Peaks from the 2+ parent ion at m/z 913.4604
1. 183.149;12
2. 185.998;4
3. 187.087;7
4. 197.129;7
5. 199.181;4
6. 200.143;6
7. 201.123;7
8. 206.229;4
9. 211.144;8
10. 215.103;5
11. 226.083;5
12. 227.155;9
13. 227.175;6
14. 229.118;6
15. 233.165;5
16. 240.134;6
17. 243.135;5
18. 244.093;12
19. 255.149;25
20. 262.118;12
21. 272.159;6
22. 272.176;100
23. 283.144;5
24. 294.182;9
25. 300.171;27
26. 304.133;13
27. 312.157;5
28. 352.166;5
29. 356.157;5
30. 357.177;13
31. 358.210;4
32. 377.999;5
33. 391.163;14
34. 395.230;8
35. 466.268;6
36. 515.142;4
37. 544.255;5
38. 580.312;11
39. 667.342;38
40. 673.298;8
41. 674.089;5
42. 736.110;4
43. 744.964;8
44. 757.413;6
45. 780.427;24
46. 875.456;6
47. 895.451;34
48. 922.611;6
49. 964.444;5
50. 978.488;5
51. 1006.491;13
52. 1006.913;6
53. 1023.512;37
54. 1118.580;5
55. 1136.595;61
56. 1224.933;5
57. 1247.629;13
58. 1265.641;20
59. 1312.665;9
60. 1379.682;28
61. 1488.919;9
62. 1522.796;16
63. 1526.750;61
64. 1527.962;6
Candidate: WIFNELQDISNATFK, probability 0.99
Elemental formula: C85H124N20O25
Error: +0.9 ppm
Matched intensity: 69%
Backbone bonds with an ion: 12 of 14
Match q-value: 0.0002
From protein: A-factor-processing enzyme (STE23, Q06010)
Location: 419-433
Order not fixed by the main ion series: W1-I2, F14-K15
Peaks accounted for: 272.176 is a2; 1526.750 is y13; 1136.595 is y10; 667.342 is y6; 1023.512 is y9; 895.451 is y8; 1379.682 is y12; 300.171 is b2; 780.427 is y7; 1265.641 is y11; 391.163 is internal-FNE; 1006.491 is y9-NH3; 1247.629 is y11-H2O; 357.177 is internal-NEL; 244.093 is internal-NE; 262.118 is internal-FN; 580.312 is y5; 294.182 is y2; 395.230 is y3; 673.298 is b5-NH3; 201.123 is internal-IS; 229.118 is internal-DI; 466.268 is y4; 544.255 is b4-NH3; 243.135 is internal-EL; 1118.580 is y10-H2O; 226.083 is internal-NE-H2O

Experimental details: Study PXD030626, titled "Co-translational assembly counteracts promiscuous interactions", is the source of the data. The sample derives from Saccharomyces cerevisiae. Sample details: material: affinity pull-down eluate. The proteins underwent trypsin digestion. MS/MS acquired on Orbitrap Fusion Lumos. Where isotope peaks gave a fragment's charge, it was converted to its singly charged m/z.